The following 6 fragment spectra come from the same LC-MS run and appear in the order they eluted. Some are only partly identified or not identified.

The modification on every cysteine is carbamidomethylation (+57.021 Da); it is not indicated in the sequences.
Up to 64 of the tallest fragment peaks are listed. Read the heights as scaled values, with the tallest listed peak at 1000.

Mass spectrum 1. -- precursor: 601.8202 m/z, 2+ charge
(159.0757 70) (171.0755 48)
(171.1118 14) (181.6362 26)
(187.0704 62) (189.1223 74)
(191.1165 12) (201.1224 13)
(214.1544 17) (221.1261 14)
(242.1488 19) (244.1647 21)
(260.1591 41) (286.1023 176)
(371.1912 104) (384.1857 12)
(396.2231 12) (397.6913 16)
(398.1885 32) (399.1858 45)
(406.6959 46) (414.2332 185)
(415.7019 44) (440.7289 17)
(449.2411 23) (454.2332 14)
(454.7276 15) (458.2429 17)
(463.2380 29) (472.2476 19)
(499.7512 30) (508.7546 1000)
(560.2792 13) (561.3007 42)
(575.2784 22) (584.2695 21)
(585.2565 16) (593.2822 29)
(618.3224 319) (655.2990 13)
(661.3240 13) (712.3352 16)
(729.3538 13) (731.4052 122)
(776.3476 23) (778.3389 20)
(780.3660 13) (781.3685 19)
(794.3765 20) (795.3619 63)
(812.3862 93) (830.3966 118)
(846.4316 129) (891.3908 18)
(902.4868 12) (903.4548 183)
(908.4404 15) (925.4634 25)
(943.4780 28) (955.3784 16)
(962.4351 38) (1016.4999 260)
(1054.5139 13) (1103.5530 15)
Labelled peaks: 454.2332 is b4-H2O, 472.2476 is b4, 618.3224 is y5, 731.4052 is y6
ID: ITQEIINDTR
Chance of being right: 0.60
Also possible: anything else - 0.40

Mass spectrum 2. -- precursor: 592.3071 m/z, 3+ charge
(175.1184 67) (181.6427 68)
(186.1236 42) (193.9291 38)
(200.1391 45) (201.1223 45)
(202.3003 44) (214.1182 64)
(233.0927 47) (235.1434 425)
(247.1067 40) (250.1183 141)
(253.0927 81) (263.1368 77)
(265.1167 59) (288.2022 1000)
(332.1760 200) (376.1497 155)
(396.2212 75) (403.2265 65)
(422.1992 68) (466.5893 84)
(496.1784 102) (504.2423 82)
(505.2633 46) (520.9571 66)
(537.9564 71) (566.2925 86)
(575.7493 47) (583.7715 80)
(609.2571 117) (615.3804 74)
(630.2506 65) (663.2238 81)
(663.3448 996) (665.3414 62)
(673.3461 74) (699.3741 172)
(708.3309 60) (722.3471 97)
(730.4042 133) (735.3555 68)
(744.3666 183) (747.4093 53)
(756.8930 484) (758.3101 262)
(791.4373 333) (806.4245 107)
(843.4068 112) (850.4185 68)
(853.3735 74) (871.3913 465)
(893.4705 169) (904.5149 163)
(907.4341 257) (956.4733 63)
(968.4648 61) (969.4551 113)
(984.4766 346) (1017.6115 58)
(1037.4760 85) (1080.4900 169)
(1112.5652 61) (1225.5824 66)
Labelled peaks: 175.1184 is y1, 235.1434 is a2, 253.0927 is DH internal, 263.1368 is b2, 288.2022 is y2, 332.1760 is y5++, 376.1497 is PYD internal, 396.2212 is y6++, 403.2265 is y3, 466.5893 is y11+++, 496.1784 is DHDQ internal, 504.2423 is KPYD internal, 537.9564 is y13+++, 566.2925 is y4, 630.2506 is b5, 663.3448 is y5, 699.3741 is y11++, 735.3555 is b12-H2O++, 744.3666 is b12++, 756.8930 is y12++, 758.3101 is b6, 791.4373 is y6, 806.4245 is y13++, 853.3735 is b7-H2O, 871.3913 is b7, 904.5149 is y7, 984.4766 is b8, 1017.6115 is y8, 1112.5652 is b9
ID: YVDHDQIIKPYDLR
Chance of being right: 0.99
Modifications: none
Monoisotopic mass: 1773.9050 Da
Intensity explained: 69%

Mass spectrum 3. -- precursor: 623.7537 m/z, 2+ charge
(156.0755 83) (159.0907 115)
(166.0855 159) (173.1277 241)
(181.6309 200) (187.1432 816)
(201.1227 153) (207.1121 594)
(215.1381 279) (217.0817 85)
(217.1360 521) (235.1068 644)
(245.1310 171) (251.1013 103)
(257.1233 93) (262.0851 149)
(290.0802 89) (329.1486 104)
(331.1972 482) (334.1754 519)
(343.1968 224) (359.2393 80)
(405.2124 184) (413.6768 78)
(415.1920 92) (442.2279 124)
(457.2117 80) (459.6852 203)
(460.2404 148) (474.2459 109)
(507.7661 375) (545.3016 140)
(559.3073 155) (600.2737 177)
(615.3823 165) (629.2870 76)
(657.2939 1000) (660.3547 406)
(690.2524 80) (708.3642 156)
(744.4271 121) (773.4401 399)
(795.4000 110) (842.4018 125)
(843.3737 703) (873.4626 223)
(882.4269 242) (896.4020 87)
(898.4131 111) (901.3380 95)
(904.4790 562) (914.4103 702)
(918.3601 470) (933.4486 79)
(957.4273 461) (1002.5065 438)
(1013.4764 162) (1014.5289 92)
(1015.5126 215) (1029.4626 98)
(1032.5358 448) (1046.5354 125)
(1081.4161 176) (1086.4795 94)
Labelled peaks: 166.0855 is y1, 262.0851 is a2, 290.0802 is b2, 329.1486 is y2, 459.6852 is b7++, 690.2524 is b5, 842.4018 is y6, 901.3380 is b7-NH3, 918.3601 is b7, 957.4273 is y7, 1081.4161 is b8, 1086.4795 is y8
ID: CEDERIDYF
Chance of being right: 0.90
Modifications: only the fixed ones
Monoisotopic mass: 1245.4972 Da
Intensity explained: 14%
Likely co-fragmented peptide: TLQMLTVEPSK [z=2] - 215.1381 is b2, 331.1972 is y3, 343.1968 is b3, 460.2404 is y4, 559.3073 is y5, 660.3547 is y6, 773.4401 is y7, 904.4790 is y8, 1032.5358 is y9

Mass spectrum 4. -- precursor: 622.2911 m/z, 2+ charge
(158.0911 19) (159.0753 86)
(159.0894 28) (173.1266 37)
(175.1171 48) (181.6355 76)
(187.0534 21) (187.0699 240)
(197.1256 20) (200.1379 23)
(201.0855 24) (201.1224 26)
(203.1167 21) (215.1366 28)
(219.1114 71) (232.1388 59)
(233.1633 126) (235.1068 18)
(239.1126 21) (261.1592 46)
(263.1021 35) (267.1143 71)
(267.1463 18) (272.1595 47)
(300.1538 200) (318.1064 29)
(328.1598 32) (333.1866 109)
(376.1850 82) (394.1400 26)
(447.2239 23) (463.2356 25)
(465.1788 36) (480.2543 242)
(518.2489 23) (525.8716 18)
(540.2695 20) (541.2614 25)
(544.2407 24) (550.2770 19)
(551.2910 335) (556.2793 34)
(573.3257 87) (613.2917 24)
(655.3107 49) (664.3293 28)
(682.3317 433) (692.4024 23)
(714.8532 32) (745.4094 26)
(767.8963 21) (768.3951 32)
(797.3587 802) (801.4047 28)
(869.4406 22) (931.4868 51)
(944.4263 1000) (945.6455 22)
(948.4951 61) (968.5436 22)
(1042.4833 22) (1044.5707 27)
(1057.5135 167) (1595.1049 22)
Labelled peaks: 158.0911 is y1-NH3, 159.0753 is a2, 175.1171 is y1, 187.0699 is b2, 219.1114 is AF internal, 232.1388 is y2, 233.1633 is IF-CO internal, 235.1068 is FD-CO internal, 261.1592 is IF internal, 263.1021 is FD internal, 267.1463 is y5-H2O++, 272.1595 is a3, 300.1538 is b3, 333.1866 is y3, 376.1850 is IFD internal, 394.1400 is FDM internal, 447.2239 is b4, 465.1788 is FDMA internal, 480.2543 is y4, 544.2407 is b5-H2O, 551.2910 is y5, 682.3317 is y6, 797.3587 is y7, 944.4263 is y8, 1057.5135 is y9
ID: GEIFDMAFTGR
Chance of being right: 0.99
Modifications: none
Monoisotopic mass: 1242.5703 Da
Intensity explained: 78%

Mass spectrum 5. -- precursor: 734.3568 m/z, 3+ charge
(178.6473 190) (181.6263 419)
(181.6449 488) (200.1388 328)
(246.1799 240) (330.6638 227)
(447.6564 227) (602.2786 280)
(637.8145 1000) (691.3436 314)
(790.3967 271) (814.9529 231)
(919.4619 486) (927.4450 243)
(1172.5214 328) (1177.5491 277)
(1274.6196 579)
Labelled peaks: 246.1799 is y2, 637.8145 is y11++, 927.4450 is b8, 1274.6196 is y11
ID: QLDELAEQPPDQFTLDDVK
Chance of being right: 0.60
Also possible: anything else - 0.40

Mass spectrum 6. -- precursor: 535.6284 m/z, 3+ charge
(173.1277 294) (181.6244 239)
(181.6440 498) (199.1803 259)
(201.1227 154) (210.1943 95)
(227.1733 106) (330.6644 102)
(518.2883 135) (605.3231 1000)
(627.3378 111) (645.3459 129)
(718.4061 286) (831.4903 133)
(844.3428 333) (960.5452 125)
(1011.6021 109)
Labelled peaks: 173.1277 is a2, 199.1803 is II-CO internal, 201.1227 is b2, 227.1733 is II internal, 518.2883 is y4, 605.3231 is y5, 627.3378 is b6-H2O, 645.3459 is b6, 718.4061 is y6, 831.4903 is y7
ID: SLETTLEIISEITR
Chance of being right: 0.90
Modifications: none
Monoisotopic mass: 1603.8669 Da
Intensity explained: 63%

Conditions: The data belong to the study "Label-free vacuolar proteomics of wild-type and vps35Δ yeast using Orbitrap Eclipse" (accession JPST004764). Species of origin: Saccharomyces cerevisiae. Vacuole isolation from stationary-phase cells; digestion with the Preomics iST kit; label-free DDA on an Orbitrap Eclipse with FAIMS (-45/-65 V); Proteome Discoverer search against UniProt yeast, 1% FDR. Cleaved with trypsin. These are HCD spectra acquired on Orbitrap Eclipse.